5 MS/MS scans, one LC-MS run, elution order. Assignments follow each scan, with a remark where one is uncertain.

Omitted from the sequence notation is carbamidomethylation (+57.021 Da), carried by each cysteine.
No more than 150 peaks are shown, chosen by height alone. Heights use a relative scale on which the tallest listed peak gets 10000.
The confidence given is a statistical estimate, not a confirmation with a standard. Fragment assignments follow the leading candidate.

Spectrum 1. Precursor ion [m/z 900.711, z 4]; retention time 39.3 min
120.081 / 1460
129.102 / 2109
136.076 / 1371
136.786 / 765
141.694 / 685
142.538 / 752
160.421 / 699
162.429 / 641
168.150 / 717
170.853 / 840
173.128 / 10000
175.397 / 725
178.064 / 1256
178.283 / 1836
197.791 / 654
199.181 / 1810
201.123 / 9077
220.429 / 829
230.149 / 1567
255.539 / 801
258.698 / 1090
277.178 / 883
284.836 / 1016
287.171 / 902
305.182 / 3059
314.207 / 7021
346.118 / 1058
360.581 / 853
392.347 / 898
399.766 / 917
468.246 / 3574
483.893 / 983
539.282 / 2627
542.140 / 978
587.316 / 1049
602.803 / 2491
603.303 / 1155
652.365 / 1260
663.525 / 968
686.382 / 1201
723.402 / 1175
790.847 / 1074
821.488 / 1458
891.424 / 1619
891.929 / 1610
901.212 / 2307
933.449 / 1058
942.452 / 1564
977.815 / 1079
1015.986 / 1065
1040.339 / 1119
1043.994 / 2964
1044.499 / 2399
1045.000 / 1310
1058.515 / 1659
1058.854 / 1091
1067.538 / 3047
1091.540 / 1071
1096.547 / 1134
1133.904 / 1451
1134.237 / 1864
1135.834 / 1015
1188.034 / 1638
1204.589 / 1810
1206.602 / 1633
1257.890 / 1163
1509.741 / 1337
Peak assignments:
y3	305.182
y4	468.246
y5	539.282
y6	652.365
y7	723.402
y10	1067.538
y11	1204.589
y11 2+	602.803
y14	1509.741
y17 2+	891.424
y20 2+	1043.994
y22 2+	1188.034
y29 3+	1058.515
y31 3+	1133.904
b2	201.123
b3	314.207
y1-H2O	129.102
y2-H2O	230.149
y3-H2O	287.171
a2	173.128
int. CQG	346.118
immonium F	120.081
immonium Y	136.076
y11 2+ M+1	603.303
y17 2+ M+1	891.929
y20 2+ M+1	1044.499
y20 2+ M+2	1045.000
y29 3+ M+1	1058.854
y31 3+ M+1	1134.237
Interpretation: SILIDKNTKVICQGFTGSQGTFHSEQAIAYGTK (very likely)
PTMs: only the fixed ones; Explained intensity: 64%; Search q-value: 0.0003

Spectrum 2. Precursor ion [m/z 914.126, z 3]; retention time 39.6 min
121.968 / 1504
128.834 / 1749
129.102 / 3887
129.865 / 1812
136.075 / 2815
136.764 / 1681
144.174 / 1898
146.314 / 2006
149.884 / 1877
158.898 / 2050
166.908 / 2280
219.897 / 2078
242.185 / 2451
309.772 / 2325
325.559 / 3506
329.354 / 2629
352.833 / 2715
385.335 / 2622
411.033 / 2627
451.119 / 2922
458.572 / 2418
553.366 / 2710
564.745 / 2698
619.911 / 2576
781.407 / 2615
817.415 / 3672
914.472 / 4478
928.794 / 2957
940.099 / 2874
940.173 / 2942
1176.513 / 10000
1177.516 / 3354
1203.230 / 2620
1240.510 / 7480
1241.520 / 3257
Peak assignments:
y10	1240.510
b2	242.185
y7-CH4SO	817.415
y10-CH4SO	1176.513
immonium Y	136.075
y10-CH4SO M+1	1177.516
y10 M+1	1241.520
Interpretation: KIWQLKELGYAAVDDETTQQTM[+15.9949]R (toss-up)

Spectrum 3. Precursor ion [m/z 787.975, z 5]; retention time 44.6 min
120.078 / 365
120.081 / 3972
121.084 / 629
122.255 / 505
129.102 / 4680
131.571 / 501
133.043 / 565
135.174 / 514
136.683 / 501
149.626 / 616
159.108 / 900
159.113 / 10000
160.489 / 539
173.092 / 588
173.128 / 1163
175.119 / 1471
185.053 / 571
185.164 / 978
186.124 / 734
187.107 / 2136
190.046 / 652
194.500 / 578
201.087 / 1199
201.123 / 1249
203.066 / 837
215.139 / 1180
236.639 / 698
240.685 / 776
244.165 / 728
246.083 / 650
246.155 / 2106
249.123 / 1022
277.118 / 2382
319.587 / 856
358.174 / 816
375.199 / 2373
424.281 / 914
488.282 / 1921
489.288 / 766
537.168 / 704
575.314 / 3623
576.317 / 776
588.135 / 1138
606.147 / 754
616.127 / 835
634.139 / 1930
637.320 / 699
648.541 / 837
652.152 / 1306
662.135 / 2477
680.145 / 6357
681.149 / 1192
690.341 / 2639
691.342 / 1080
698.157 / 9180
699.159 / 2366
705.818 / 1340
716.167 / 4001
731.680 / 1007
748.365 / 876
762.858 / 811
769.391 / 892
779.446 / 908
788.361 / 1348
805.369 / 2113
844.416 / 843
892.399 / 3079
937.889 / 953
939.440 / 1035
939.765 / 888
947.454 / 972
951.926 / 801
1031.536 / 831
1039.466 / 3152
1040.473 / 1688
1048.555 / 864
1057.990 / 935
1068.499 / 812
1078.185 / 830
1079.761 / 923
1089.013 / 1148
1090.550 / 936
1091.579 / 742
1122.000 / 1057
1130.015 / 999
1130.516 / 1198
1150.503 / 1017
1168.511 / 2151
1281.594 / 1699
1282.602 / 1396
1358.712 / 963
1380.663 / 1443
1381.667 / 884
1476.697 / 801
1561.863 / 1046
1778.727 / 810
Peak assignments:
y1	175.119
y2	246.155
y3	375.199
y4	488.282
y5	575.314
y6	690.341
y7	805.369
y8	892.399
y9	1039.466
y10	1168.511
y11	1281.594
y12	1380.663
b2	187.107
y3-NH3	358.174
y10-H2O	1150.503
a2	159.113
immonium F	120.081
immonium C(cam)	133.043
immonium F M+1	121.084
y4 M+1	489.288
y5 M+1	576.317
y6 M+1	691.342
y9 M+1	1040.473
y11 M+1	1282.602
y12 M+1	1381.667
Interpretation: SVFELTQQHHHDHLICLDCGKVIEFSDDSIEAR (very likely)
PTMs: only the fixed ones; Explained intensity: 38%; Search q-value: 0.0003

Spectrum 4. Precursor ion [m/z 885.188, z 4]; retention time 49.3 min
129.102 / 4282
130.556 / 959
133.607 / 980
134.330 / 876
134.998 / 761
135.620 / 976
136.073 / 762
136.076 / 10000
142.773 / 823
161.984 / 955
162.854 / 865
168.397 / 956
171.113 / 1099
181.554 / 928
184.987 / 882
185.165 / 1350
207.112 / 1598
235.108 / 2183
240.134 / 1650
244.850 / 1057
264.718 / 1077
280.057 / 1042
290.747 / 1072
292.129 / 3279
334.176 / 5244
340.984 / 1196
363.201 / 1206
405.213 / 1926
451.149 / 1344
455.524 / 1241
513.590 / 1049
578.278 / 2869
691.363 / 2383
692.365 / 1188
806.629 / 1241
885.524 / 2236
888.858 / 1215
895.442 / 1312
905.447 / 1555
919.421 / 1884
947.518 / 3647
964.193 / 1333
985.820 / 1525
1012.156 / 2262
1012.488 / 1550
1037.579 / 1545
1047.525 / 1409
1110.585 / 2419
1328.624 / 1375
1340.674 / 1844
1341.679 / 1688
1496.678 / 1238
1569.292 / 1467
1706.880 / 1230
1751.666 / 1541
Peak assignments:
y5	578.278
y6	691.363
y8	947.518
y9	1110.585
y11	1340.674
y26 3+	1012.156
b2	171.113
b3	334.176
b4	405.213
y1-H2O	129.102
int. GYA	292.129
int. DSM[+15.9949]T	451.149
immonium Y	136.076
y6 M+1	692.365
y26 3+ M+1	1012.488
y11 M+1	1341.679
Interpretation: IGYAVGSIKEM[+15.9949]QEIVDSM[+15.9949]TIETYKQISENTK (very likely)
PTMs: oxidation on M11 and oxidation on M18; Explained intensity: 49%; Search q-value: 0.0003

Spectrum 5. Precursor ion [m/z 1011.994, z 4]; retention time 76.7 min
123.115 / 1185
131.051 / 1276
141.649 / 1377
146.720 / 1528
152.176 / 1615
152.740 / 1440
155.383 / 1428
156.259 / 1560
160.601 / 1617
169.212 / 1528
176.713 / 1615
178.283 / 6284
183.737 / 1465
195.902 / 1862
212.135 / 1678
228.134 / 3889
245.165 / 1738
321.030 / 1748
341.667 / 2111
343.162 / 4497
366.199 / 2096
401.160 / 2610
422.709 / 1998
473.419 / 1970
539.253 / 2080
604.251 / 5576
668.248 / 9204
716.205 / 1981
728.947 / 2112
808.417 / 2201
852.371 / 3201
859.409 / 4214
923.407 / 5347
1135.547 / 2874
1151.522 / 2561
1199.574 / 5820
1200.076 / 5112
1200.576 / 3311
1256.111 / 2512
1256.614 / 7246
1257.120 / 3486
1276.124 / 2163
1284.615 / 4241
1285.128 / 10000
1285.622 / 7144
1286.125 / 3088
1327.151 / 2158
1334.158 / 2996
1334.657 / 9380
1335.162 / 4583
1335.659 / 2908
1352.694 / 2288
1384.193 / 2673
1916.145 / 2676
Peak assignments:
y5	668.248
y7	852.371
y8	923.407
y10	1151.522
b21 2+	1199.574
b22 2+	1256.111
b23 2+	1284.615
b24 2+	1334.158
y5-CH4SO	604.251
y8-CH4SO	859.409
y24-H2O 2+	1327.151
y25-NH3 2+	1384.193
b23-NH3 2+	1276.124
int. VQD	343.162
b21 2+ M+1	1200.076
b21 2+ M+2	1200.576
b22 2+ M+1	1256.614
b22 2+ M+2	1257.120
b23 2+ M+1	1285.128
b23 2+ M+2	1285.622
b23 2+ M+3	1286.125
Interpretation: ELEAAM[+15.9949]RDDTILVSIMHVNNEIGVVQDIAAIGEM[+15.9949]CR (long shot) / ELEAAMRDDTILVSIM[+15.9949]HVNNEIGVVQDIAAIGEM[+15.9949]CR (long shot)

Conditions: Source species: Escherichia coli. The study develops a neural network (xiRT) to predict chromatographic retention times of crosslinked peptides and uses them to rescore crosslink identifications. Data come from a DSS-crosslinked E. coli lysate separated by SEC, SCX, hSAX and reversed-phase chromatography, and from a crosslinked Fanconi anaemia monoubiquitin ligase complex separated by SCX and reversed phase. E. coli K-12 lysate SEC-fractionated, crosslinked with DSS, pooled, reduced/alkylated, LysC/trypsin digested, SCX and hSAX fractionated; nano-RP C18 50 cm LC, Q Exactive HF (or Fusion Lumos), top10 stepped-HCD, precursors z=3-6. The sample: material: Fanconi anaemia monoubiquitin ligase complex; extract: SCX fractionation; fraction: SCX 25 to 28. The proteins were cleaved with trypsin.